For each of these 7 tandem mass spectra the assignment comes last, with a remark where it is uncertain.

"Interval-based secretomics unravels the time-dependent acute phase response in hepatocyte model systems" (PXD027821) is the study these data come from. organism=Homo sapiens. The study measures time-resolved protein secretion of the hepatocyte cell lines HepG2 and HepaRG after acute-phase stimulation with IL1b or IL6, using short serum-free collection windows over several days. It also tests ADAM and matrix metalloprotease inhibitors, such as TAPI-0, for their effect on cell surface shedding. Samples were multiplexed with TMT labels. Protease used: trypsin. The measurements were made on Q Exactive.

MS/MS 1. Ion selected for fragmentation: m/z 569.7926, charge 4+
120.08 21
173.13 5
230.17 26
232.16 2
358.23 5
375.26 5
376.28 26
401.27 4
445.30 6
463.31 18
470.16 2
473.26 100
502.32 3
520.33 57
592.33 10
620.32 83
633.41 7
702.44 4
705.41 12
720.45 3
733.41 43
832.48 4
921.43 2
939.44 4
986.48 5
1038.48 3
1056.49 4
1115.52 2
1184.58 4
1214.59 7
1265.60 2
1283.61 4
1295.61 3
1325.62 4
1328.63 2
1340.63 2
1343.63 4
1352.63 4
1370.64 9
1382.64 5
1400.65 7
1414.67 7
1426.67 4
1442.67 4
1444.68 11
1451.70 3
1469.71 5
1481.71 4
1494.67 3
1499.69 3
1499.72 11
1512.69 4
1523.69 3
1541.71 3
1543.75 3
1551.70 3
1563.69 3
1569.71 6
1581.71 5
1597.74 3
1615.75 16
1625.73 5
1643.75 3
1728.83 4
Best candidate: (tmt)-GADFLVTEVENGGSLGSK(tmt) and a calcium ion in place of two protons (+37.947 Da), position not fixed by the fragments (confidence 0.90)
Annotated peaks: 120.08 (imm F); 230.17 (tag ion); 232.16 (y(2)(2+)); 358.23 (b(2)); 376.28 (y(1)); 445.30 (y(2)-18); 463.31 (y(2)); 473.26 (b(3)); 502.32 (y(3)-18); 520.33 (y(3)); 592.33 (a(4)); 620.32 (b(4)); 633.41 (y(4)); 702.44 (y(5)-18); 705.41 (a(5)); 720.45 (y(5)); 733.41 (b(5)); 832.48 (b(6)); 986.48 (y(17)-18(2+)); 1115.52 (y(9)); 1214.59 (y(10)); 1325.62 (y(11)-18); 1328.63 (b(10)); 1343.63 (y(11)); 1414.67 (a(11)); 1426.67 (y(12)-18); 1442.67 (b(11)); 1444.68 (y(12)); 1499.69 (b(12)); 1543.75 (y(13)); 1615.75 (a(14)); 1625.73 (b(14)-18); 1643.75 (b(14))

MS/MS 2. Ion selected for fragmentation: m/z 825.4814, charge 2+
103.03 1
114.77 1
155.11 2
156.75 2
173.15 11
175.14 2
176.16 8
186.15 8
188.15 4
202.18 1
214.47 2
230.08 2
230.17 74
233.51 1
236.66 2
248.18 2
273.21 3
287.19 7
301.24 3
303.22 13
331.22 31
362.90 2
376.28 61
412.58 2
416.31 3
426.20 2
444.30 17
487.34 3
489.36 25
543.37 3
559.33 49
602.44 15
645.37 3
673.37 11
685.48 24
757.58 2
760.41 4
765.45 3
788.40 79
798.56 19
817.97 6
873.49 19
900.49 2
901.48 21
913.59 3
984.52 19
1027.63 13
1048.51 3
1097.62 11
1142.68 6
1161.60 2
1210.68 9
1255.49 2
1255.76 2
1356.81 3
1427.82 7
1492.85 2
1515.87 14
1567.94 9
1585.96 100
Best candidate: (tmt)-TLN(deam)NDIM(ox)LIK(tmt) (confidence 0.99)
Annotated peaks: 230.08 (internal-N(deam)N); 230.17 (tag ion); 303.22 (a(1)); 331.22 (b(1)); 376.28 (y(1)); 416.31 (a(2)); 444.30 (b(2)); 489.36 (y(2)); 559.33 (b(3)); 602.44 (y(3)); 645.37 (a(4)); 673.37 (b(4)); 685.48 (y(4)-64); 788.40 (b(5)); 798.56 (y(5)-64); 873.49 (a(6)); 901.48 (b(6)); 913.59 (y(6)-64); 984.52 (b(7)-64); 1027.63 (y(7)-64); 1048.51 (b(7)); 1161.60 (b(8)); 1210.68 (b(9)-64)

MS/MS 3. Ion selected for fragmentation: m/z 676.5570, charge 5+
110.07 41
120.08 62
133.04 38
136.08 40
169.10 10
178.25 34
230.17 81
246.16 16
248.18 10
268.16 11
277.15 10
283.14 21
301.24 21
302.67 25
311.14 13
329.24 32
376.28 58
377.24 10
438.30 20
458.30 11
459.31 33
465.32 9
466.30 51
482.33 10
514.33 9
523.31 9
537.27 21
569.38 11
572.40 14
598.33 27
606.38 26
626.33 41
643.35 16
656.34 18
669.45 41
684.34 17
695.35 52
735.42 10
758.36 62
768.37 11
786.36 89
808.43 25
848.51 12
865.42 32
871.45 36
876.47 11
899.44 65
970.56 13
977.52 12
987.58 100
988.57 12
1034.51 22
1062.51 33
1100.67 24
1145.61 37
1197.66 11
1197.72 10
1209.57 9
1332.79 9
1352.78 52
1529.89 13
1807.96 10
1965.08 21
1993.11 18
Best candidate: (tmt)-VHC(cam)C(cam)LYFIPATGHSLRPLDIEFM(ox)K(tmt) (confidence 0.60); alternatively (tmt)-VHC(cam)C(cam)LYFISPTGHSLRPLDLEFMK(tmt) (confidence 0.25)
Another sequence also explains some of the peaks.
Annotated peaks (top candidate): 110.07 (imm H); 120.08 (imm F); 133.04 (imm C(cam)); 136.08 (imm Y); 230.17 (tag ion); 301.24 (a(1)); 329.24 (b(1)); 376.28 (y(1)); 438.30 (a(2)); 459.31 (y(2)-64); 466.30 (b(2)); 523.31 (y(2)); 598.33 (a(3)); 606.38 (y(3)-64); 626.33 (b(3)); 735.42 (y(4)-64); 758.36 (a(4)); 786.36 (b(4)); 848.51 (y(5)-64); 871.45 (a(5)); 899.44 (b(5)); 1034.51 (a(6)); 1062.51 (b(6)); 1209.57 (b(7)); 1529.89 (y(11)-64); 1993.11 (y(16)-64)

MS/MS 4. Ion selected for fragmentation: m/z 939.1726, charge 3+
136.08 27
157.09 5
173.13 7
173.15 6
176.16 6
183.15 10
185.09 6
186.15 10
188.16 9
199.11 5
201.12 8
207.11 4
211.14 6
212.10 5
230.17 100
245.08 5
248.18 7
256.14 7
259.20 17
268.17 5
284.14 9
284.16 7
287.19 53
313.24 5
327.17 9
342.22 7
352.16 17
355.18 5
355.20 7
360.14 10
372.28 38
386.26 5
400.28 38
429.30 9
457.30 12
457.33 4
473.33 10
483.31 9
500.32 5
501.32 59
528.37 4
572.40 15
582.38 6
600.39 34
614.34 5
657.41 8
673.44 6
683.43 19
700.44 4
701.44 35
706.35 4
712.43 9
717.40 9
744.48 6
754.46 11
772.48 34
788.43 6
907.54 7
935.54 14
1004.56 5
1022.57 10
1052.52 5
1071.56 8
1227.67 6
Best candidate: (tmt)-GITVTAYSPLGSPDRPWAK(tmt)PED (confidence 0.99)
Annotated peaks: 136.08 (imm Y); 173.13 (internal-TV-28); 183.15 (internal-PL-28); 185.09 (internal-SP); 201.12 (internal-TV); 211.14 (internal-PL); 230.17 (tag ion); 245.08 (y(2)-18); 256.14 (internal-PW-28); 259.20 (a(1)); 268.17 (internal-PLG); 284.14 (internal-PW); 287.19 (b(1)); 355.18 (internal-PWA); 355.20 (internal-SPLG); 360.14 (y(3)); 372.28 (a(2)); 400.28 (b(2)); 429.30 (internal-AK(tmt)); 473.33 (a(3)); 483.31 (b(3)-18); 501.32 (b(3)); 572.40 (a(4)); 582.38 (b(4)-18); 600.39 (b(4)); 614.34 (y(8)(2+)); 673.44 (a(5)); 683.43 (b(5)-18); 701.44 (b(5)); 712.43 (internal-PWAK(tmt)); 717.40 (y(4)); 744.48 (a(6)); 754.46 (b(6)-18); 772.48 (b(6)); 788.43 (y(5)); 907.54 (a(7)); 935.54 (b(7)); 1004.56 (b(8)-18); 1022.57 (b(8)); 1071.56 (y(7)); 1227.67 (y(8))

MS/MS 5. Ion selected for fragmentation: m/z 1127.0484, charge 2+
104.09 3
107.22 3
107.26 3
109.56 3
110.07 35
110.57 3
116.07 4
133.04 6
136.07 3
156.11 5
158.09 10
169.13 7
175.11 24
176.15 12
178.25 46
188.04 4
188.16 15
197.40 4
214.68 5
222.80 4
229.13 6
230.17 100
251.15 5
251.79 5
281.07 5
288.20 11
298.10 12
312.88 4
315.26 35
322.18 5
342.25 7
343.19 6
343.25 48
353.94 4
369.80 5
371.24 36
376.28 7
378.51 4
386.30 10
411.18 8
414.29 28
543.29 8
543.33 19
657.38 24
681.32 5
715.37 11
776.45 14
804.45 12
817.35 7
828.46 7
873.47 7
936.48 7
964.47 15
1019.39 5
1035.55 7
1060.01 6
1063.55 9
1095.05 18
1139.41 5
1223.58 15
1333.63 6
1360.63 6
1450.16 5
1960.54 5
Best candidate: (tmt)-LAENFC(cam)VC(cam)HLATGDM(ox)LR picked at isotope +1 (confidence 0.99)
Annotated peaks: 110.07 (imm H); 230.17 (tag ion); 288.20 (y(2)); 315.26 (a(1)); 322.18 (internal-HLA); 343.25 (b(1)); 371.24 (y(3)-64); 386.30 (a(2)); 411.18 (internal-C(cam)HL); 414.29 (b(2)); 543.29 (y(5)-64); 543.33 (b(3)); 657.38 (b(4)); 715.37 (y(7)-64); 776.45 (a(5)); 804.45 (b(5)); 828.46 (y(8)-64); 936.48 (a(6)); 964.47 (b(6)); 1035.55 (a(7)); 1063.55 (b(7)); 1223.58 (b(8)); 1360.63 (b(9))

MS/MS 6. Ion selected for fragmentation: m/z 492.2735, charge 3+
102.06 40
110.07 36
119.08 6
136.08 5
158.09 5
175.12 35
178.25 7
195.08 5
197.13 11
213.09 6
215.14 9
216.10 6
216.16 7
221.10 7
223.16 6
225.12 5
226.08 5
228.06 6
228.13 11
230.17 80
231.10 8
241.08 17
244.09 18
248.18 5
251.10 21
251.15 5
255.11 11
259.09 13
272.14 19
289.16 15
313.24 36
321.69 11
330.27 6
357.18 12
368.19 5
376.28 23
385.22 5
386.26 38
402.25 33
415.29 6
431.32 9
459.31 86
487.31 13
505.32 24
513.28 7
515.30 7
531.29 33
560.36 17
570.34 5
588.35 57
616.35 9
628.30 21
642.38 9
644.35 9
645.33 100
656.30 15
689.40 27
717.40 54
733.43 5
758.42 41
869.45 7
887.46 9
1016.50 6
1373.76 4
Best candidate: TK(tmt)EEINELNR (confidence 0.99)
Annotated peaks: 102.06 (imm E); 158.09 (y(1)-17); 175.12 (y(1)); 216.10 (internal-NE-28); 226.08 (internal-NE-18); 228.13 (internal-IN); 230.17 (tag ion); 231.10 (internal-EE-28); 241.08 (internal-EE-18); 244.09 (internal-NE); 259.09 (internal-EE); 272.14 (y(2)-17); 289.16 (y(2)); 357.18 (internal-EIN); 385.22 (y(3)-17); 402.25 (y(3)); 431.32 (a(2)); 459.31 (b(2)); 487.31 (internal-K(tmt)E); 513.28 (y(4)-18); 531.29 (y(4)); 560.36 (a(3)); 570.34 (b(3)-18); 588.35 (b(3)); 616.35 (internal-K(tmt)EE); 628.30 (y(5)-17); 645.33 (y(5)); 689.40 (a(4)); 717.40 (b(4)); 758.42 (y(6)); 869.45 (y(7)-18); 887.46 (y(7)); 1016.50 (y(8)); 1373.76 (y(9))

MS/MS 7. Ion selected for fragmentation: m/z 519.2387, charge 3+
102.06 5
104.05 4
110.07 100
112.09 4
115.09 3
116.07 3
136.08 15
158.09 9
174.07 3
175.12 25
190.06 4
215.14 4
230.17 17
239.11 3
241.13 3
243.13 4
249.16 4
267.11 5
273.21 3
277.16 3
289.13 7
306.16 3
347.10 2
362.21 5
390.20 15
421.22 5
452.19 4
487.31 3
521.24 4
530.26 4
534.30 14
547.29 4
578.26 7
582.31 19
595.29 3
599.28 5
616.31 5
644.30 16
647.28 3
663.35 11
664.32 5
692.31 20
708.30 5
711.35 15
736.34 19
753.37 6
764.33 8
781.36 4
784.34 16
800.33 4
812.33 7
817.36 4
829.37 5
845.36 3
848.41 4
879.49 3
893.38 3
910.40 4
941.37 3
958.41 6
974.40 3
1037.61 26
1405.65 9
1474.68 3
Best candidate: (tmt)-C(cam)MGNH(ox)ELYMR (confidence 0.85); alternatively (tmt)-C(cam)M(ox)GNHELYMR (confidence 0.15)
Same sequence; the site is what is uncertain.
Annotated peaks (top candidate): 102.06 (imm E); 104.05 (imm M); 110.07 (imm H); 112.09 (imm R-17); 136.08 (imm Y); 158.09 (y(1)-17); 175.12 (y(1)); 215.14 (internal-EL-28); 230.17 (tag ion); 243.13 (internal-EL); 249.16 (internal-LY-28); 277.16 (internal-LY); 289.13 (y(2)-17); 306.16 (y(2)); 390.20 (b(1)); 452.19 (y(3)-17); 521.24 (b(2)); 578.26 (b(3)); 582.31 (y(4)); 692.31 (b(4)); 711.35 (y(5)); 817.36 (a(5)); 845.36 (b(5)); 974.40 (b(6))